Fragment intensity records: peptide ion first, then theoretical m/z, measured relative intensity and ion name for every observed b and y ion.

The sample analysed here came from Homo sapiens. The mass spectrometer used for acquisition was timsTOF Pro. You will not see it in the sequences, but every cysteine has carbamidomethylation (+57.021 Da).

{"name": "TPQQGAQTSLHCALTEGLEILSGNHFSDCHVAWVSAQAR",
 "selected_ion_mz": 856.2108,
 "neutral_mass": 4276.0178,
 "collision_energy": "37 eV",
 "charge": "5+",
 "ions": [[316.180, 68.31, "y6++"], [327.166, 22.36, "b3"], [374.215, 65.23, "y3"], [445.252, 13.66, "y4"], [455.225, 27.32, "b4"], [512.246, 21.12, "b5"], [532.284, 95.65, "y5"], [575.286, 34.16, "b11++"], [583.283, 19.87, "b6"], [631.352, 40.38, "y6"], [642.817, 73.93, "y11++"], [655.301, 17.40, "b12++"], [690.820, 52.78, "b13++"], [700.330, 29.81, "y12++"], [711.342, 26.10, "b7"], [747.362, 55.91, "b14++"], [797.886, 15.53, "b15++"], [812.390, 35.40, "b8"], [817.381, 54.05, "y14++"], [817.432, 26.10, "y7"], [888.469, 49.68, "y8"], [890.918, 29.20, "b17++"], [899.422, 42.85, "b9"], [942.932, 26.10, "y16++"], [947.460, 22.99, "b18++"], [971.442, 29.20, "y17++"], [987.537, 32.91, "y9"], [1011.981, 32.30, "b19++"], [1012.506, 14.28, "b10"], [1014.958, 100.00, "y18++"], [1068.523, 34.16, "b20++"], [1071.500, 32.91, "y19++"], [1124.596, 31.05, "y10"], [1125.065, 6.21, "b21++"], [1128.042, 14.28, "y20++"], [1192.564, 23.61, "y21++"], [1249.106, 36.04, "y22++"], [1254.113, 29.20, "b24++"], [1277.616, 29.20, "y23++"], [1342.138, 14.28, "y24++"]]}

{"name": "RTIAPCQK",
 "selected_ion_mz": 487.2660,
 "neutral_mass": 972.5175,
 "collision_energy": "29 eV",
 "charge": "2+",
 "ions": [[275.171, 17.50, "y2"], [371.240, 24.50, "b3"], [435.202, 30.00, "y3"], [442.277, 100.00, "b4"], [532.255, 43.99, "y4"], [539.330, 15.00, "b5"], [603.292, 36.50, "y5"], [699.361, 20.00, "b6"], [716.376, 27.49, "y6"], [817.424, 31.49, "y7"], [827.419, 21.00, "b7"]]}

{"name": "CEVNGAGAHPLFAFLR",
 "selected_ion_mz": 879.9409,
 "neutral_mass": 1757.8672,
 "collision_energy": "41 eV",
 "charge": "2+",
 "ions": [[288.203, 72.02, "y2"], [290.081, 22.03, "b2"], [389.149, 58.50, "b3"], [435.271, 22.88, "y3"], [503.192, 33.89, "b4"], [506.309, 27.95, "y4"], [560.213, 40.67, "b5"], [631.250, 65.23, "b6"], [653.377, 77.10, "y5"], [759.309, 39.82, "b8"], [863.514, 100.00, "y7"], [896.368, 10.17, "b9"], [1000.573, 33.89, "y8"], [1071.610, 18.64, "y9"], [1128.631, 9.32, "y10"], [1199.668, 33.06, "y11"], [1253.573, 44.92, "b12"], [1370.733, 8.47, "y13"]]}

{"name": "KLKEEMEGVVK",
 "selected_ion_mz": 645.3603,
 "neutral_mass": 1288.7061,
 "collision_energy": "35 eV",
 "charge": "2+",
 "ions": [[242.186, 100.00, "b2"], [402.271, 72.36, "y4"], [499.324, 60.55, "b4"], [759.407, 68.41, "b6"], [791.397, 42.11, "y7"], [920.439, 53.96, "y8"], [1044.539, 44.73, "b9"], [1048.534, 78.96, "y9"], [1161.618, 31.57, "y10"]]}

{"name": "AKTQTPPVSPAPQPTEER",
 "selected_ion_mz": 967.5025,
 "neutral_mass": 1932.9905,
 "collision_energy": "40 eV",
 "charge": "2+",
 "ions": [[429.246, 100.00, "b4"], [433.204, 25.27, "y3"], [530.293, 64.84, "b5"], [627.346, 27.47, "b6"], [631.305, 29.66, "y5"], [823.467, 53.86, "b8"], [856.416, 75.83, "y7"], [910.499, 28.56, "b9"], [1024.506, 23.07, "y9"], [1078.589, 10.99, "b11"], [1111.538, 43.95, "y10"], [1404.712, 25.27, "y13"], [1505.759, 10.99, "y14"]]}

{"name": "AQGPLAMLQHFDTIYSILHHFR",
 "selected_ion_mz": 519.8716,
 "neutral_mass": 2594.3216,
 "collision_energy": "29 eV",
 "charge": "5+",
 "ions": [[298.656, 65.87, "y4++"], [322.187, 40.31, "y2"], [354.177, 8.53, "b4"], [355.198, 69.78, "y5++"], [455.256, 51.95, "y7++"], [459.246, 27.12, "y3"], [467.261, 41.09, "b5"], [536.788, 41.09, "y8++"], [538.298, 100.00, "b6"], [593.330, 41.87, "y9++"], [596.305, 75.20, "y4"], [643.854, 59.67, "y10++"], [655.322, 20.94, "b12++"], [669.339, 20.94, "b7"], [701.367, 8.53, "y11++"], [709.389, 61.23, "y5"], [774.902, 36.43, "y12++"], [822.473, 36.43, "y6"], [843.431, 16.28, "y13++"], [909.505, 37.21, "y7"], [1072.569, 41.09, "y8"]]}

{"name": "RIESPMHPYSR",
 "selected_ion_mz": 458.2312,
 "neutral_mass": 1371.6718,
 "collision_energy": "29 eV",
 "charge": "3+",
 "ions": [[261.637, 10.53, "y4++"], [262.151, 9.47, "y2"], [270.192, 9.74, "b2"], [399.235, 22.24, "b3"], [425.214, 24.48, "y3"], [426.213, 9.87, "b7++"], [486.267, 38.43, "b4"], [522.267, 100.00, "y4"], [583.320, 8.69, "b5"], [608.793, 5.66, "y10++"], [659.326, 6.98, "y5"], [714.360, 17.50, "b6"], [790.366, 1.58, "y6"], [851.419, 5.13, "b7"], [887.419, 3.03, "y7"]]}

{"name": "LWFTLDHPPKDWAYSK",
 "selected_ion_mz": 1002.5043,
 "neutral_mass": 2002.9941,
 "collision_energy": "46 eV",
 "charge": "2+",
 "ions": [[397.208, 100.00, "y3"], [447.239, 46.44, "b3"], [468.245, 96.44, "y4"], [654.325, 51.81, "y5"], [769.352, 42.85, "y6"], [913.457, 62.50, "b7"], [1091.552, 17.86, "y9"], [1228.611, 17.86, "y10"]]}

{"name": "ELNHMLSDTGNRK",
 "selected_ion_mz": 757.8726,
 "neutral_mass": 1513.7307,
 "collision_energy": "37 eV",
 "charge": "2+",
 "ions": [[243.134, 6.29, "b2"], [303.214, 21.58, "y2"], [357.177, 12.57, "b3"], [417.257, 20.76, "y3"], [474.278, 15.84, "y4"], [494.236, 63.38, "b4"], [575.326, 57.08, "y5"], [625.276, 63.67, "b5"], [690.353, 26.51, "y6"], [738.360, 30.88, "b6"], [777.385, 100.00, "y7"], [825.392, 7.10, "b7"], [890.469, 51.90, "y8"], [940.419, 21.03, "b8"], [1021.510, 36.62, "y9"], [1041.467, 12.84, "b9"], [1098.488, 10.11, "b10"], [1158.568, 14.21, "y10"], [1272.611, 11.47, "y11"], [1368.632, 2.73, "b12"]]}

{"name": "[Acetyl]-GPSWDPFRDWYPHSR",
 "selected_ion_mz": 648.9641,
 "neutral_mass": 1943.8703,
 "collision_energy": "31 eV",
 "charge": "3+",
 "ions": [[399.210, 33.11, "y3"], [423.206, 18.70, "y6++"], [470.203, 17.26, "b4"], [496.263, 31.67, "y4"], [558.770, 55.42, "y8++"], [585.230, 15.83, "b5"], [659.326, 27.34, "y5"], [680.831, 100.00, "y10++"], [738.344, 33.11, "y11++"], [831.384, 47.49, "y12++"], [845.405, 15.11, "y6"], [874.900, 46.04, "y13++"], [885.887, 7.92, "b14++"], [985.453, 17.98, "b8"]]}